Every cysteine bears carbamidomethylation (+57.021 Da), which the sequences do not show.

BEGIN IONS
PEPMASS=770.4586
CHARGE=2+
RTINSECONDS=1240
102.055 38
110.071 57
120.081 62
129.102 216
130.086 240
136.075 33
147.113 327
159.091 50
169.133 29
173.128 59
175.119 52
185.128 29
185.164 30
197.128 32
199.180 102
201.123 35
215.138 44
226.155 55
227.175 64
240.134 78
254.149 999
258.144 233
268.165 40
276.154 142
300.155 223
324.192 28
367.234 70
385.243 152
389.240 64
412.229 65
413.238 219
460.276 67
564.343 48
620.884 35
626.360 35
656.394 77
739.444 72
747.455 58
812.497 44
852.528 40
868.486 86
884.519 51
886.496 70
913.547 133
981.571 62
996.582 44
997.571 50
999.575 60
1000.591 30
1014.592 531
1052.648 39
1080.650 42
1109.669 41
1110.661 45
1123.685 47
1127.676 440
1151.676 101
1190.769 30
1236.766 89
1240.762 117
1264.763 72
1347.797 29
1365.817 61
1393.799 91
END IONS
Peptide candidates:
  (+27.99)-ASLLITTRPVALEK [80%]
  AS(+27.99)LLITTRPVALEK [5%]
The site of the modification is ambiguous.
Source protein: NACHT, LRR and PYD domains-containing protein 3 (Nlrp3, Q8R4B8)
Position in protein: 340-353
Organism: Mus musculus
Precursor neutral mass: 1538.903 Da
Peak assignments (best match): 102.055 [imm. E]; 129.102 [y1-H2O]; 130.086 [y1-NH3]; 147.113 [y1]; 169.133 [PV-CO internal]; 173.128 [SL-CO internal]; 185.128 [AL internal]; 197.128 [PV internal]; 199.180 [LL-CO internal]; 201.123 [SL internal]; 215.138 [IT internal]; 227.175 [LL internal]; 258.144 [y2-H2O]; 268.165 [PVA internal]; 276.154 [y2]; 300.155 [b3]; 385.243 [a4]; 389.240 [y3]; 413.238 [b4]; 460.276 [y4]; 564.343 [y10++]; 620.884 [y11++]; 656.394 [y6]; 812.497 [y7]; 884.519 [b8]; 913.547 [y8]; 981.571 [b9]; 996.582 [y9-H2O]; 997.571 [y9-NH3]; 1014.592 [y9]; 1109.669 [y10-H2O]; 1123.685 [a11]; 1127.676 [y10]; 1151.676 [b11]; 1236.766 [a12]; 1240.762 [y11]; 1264.763 [b12]; 1393.799 [b13]

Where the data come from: Source organism: Mus musculus. Proteins were subjected to digestion with trypsin. Precursors were fragmented using HCD; instrument: Q Exactive HF.